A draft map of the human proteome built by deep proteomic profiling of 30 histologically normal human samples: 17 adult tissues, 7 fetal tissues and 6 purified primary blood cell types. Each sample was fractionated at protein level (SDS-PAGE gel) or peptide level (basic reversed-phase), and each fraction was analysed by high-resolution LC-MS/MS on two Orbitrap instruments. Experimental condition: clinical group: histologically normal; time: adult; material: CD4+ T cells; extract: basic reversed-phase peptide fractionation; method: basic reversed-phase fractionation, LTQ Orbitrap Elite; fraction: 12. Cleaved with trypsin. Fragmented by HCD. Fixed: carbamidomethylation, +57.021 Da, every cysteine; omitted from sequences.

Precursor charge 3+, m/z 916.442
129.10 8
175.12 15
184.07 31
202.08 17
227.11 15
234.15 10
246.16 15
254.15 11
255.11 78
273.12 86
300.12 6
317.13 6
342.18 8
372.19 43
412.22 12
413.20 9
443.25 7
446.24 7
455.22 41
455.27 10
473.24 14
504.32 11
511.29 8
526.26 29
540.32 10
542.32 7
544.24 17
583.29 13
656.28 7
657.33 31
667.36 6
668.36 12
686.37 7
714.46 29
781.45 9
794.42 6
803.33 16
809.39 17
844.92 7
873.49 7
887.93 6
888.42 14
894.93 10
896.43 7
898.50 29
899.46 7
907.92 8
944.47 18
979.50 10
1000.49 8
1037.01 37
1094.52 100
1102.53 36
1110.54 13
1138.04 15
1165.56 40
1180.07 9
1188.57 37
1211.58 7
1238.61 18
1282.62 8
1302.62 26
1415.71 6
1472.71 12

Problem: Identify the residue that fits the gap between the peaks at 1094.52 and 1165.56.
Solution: A residue mass of 71.04, that of alanine (A), matches the observed gap of 71.04.

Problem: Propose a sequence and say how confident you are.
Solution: (+43.01)-ASAVTAMGQLSSQGLHAPTSPEHAEAR
Confidence: 0.99

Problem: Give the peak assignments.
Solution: 175.12: y1, 184.07: b2-H2O, 202.08: b2, 246.16: y2, 255.11: b3-H2O, 273.12: b3, 317.13: internal MGQ, 372.19: b4, 446.24: y4, 455.22: b5-H2O, 473.24: b5, 526.26: b6-H2O, 583.29: y5, 809.39: y7, 887.93: y17^2+, 896.43: y8, 944.47: y18^2+, 1037.01: y20^2+, 1094.52: y10, 1102.53: y21^2+, 1138.04: y22^2+, 1165.56: y11, 1180.07: y23-NH3^2+, 1188.57: y23^2+, 1302.62: y12, 1415.71: y13, 1472.71: y14

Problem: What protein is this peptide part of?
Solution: Integrator complex assembly factor BRAT1 (BRAT1, Q6PJG6), residues 563 to 589.

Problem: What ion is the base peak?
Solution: m/z 1094.52 is assigned as y10, that is, the last 10 residues (PTSPEHAEAR), charge 1+.